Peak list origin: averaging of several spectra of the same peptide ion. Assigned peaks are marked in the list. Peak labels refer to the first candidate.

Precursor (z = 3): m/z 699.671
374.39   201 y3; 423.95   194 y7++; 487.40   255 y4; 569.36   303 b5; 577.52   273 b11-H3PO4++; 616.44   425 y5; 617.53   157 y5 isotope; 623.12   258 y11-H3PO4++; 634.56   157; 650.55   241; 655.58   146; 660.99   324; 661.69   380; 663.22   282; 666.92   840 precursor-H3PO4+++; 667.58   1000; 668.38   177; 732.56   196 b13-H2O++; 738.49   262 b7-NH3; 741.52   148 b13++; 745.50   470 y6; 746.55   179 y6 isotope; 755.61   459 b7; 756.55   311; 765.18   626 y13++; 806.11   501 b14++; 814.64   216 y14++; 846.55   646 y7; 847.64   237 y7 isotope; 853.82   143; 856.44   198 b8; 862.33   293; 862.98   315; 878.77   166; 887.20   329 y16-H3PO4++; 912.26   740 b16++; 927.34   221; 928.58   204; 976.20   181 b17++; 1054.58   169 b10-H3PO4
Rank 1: LINEVGETES[Phospho]VTEEIVQK
Confidence: medium, 65%
Alternative assignments: LINEVGET[Phospho]ESVTEEIVQK - very low, 35%
These differ only in where the modification sits.

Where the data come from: The material is from Plasmodium falciparum. The technique used to fragment the peptides was CID. Low-resolution MS/MS; allow 0.5 m/z on fragment masses.